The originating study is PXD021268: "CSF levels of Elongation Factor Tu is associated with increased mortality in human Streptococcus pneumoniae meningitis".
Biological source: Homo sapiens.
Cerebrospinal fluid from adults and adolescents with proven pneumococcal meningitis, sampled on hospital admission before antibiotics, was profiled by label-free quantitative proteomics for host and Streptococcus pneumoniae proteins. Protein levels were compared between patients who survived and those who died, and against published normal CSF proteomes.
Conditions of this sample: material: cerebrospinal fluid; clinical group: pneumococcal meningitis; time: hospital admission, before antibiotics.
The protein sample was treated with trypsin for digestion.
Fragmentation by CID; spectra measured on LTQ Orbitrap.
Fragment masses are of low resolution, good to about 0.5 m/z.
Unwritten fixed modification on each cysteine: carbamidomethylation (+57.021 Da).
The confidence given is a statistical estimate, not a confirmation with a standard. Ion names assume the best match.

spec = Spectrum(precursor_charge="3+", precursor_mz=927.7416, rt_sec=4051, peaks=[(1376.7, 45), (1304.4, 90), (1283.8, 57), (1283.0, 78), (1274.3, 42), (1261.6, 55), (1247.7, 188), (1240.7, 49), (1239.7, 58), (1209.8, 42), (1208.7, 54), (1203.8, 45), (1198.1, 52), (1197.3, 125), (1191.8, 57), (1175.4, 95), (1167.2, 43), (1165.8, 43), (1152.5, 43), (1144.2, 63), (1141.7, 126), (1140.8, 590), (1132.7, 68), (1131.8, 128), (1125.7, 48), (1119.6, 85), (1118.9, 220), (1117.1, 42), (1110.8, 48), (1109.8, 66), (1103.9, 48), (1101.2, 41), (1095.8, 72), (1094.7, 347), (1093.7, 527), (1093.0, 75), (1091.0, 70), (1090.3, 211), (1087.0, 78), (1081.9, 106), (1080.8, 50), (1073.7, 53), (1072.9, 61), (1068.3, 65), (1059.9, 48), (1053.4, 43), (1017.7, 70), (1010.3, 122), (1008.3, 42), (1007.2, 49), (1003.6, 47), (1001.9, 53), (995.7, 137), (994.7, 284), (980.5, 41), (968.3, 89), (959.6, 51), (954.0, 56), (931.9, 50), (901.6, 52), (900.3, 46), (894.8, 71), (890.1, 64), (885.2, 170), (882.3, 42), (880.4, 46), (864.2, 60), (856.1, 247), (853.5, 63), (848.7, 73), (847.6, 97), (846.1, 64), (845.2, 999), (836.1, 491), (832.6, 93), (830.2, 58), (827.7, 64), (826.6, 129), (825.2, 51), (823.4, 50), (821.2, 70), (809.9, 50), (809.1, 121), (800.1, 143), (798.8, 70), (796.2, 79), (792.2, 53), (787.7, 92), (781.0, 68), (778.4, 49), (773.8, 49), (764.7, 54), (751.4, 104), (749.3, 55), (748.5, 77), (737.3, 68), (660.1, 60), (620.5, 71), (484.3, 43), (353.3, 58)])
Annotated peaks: none
Match: unidentified
Precursor neutral mass: 2780.203 Da